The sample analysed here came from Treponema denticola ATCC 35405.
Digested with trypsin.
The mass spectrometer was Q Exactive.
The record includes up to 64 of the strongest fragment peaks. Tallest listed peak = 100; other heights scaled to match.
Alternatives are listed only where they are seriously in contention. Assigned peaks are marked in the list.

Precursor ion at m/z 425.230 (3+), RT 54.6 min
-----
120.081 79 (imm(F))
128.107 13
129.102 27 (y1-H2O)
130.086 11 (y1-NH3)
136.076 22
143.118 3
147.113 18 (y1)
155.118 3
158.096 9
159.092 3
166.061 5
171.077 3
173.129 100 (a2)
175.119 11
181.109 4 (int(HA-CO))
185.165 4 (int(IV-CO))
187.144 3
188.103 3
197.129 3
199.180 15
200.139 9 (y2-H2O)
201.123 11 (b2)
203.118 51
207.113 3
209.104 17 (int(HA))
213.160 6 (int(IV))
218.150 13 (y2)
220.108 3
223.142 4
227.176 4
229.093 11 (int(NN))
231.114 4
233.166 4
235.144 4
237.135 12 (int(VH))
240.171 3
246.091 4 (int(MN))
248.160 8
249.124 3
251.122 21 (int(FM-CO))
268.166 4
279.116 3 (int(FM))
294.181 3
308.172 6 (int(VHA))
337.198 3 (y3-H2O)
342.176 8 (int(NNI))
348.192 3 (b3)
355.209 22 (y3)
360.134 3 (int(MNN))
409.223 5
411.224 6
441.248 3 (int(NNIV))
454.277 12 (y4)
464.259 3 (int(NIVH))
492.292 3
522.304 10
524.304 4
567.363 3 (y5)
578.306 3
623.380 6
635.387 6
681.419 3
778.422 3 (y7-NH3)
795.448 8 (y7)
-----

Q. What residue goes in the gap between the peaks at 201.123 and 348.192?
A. The interval measures 147.069 and matches phenylalanine (F), residue mass 147.068.

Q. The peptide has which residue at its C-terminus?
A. It is lysine (K).

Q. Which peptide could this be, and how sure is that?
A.
  SIFMNNIVHAK - 0.99

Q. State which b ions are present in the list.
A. b2 and b3.

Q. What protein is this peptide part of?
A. MutL protein (TDE_1024, Q73NX8), residues 201 to 211.

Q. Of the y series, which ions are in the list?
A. y1, y2, y3, y4, y5 and y7.